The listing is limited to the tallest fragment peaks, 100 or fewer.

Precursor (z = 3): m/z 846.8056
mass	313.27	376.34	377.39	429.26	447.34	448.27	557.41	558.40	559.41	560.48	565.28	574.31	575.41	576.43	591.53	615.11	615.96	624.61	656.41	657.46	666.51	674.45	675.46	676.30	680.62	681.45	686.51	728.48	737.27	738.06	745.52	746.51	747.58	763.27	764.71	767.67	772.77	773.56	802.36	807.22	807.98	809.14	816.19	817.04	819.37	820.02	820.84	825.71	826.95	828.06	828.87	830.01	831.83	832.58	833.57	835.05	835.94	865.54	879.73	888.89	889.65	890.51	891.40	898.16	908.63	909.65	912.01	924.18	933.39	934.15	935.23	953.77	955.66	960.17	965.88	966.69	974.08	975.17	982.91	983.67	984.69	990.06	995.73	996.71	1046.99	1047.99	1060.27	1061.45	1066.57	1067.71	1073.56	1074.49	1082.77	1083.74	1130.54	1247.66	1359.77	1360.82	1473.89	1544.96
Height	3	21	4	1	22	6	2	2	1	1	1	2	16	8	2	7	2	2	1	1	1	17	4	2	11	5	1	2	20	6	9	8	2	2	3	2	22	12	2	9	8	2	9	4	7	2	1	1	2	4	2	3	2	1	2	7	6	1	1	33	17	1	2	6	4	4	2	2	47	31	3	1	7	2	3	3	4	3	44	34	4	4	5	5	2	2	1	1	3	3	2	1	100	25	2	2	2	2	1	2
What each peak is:
y1 +K(+229.16)	376.34
y2 +A	447.34
y3 +Q	575.41
y4 +V	674.45
y5 +A	745.52
y6 +Y	908.63
y7 +S	995.73
y8 +A	1066.57
y15++	888.89
b10	1359.77
b10++	680.62
b11++ +L	737.27
b12++ +A	772.77
b13++ +S	816.19
b15++ +YA	933.39
b16++ +V	982.91
y3-NH3	558.40
b13-H2O++	807.22
b15-H2O++	924.18
y1 iso1	377.39
y2 iso1	448.27
y4 iso1	675.46
Match: (+229.16)-IYC(+57.02)PPEASVLLASYAVQAK(+229.16)
Estimated probability: 0.90
Other candidates: nothing close
Modified residues: a TMT 6/10/11-plex tag on the N-terminus, carbamidomethylation on C3 and a TMT 6/10/11-plex tag on K19
Chemical formula: C111[13C]8H190N24[15N]2O32S
Precursor mass error: -0.8 ppm
Explained intensity: 42%
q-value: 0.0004
Source protein: Merlin (NF2, P35240)
Position in protein: 131-149
Organism: Homo sapiens
Neutral mass: 2537.395 Da
Order not shown by the fragments: I1-P4, P5-L10

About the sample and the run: This sample is of Homo sapiens origin. The proteins were cleaved with trypsin. Run on Orbitrap Fusion, fragmented with CID. Fragment masses are of low resolution, good to about 0.5 m/z.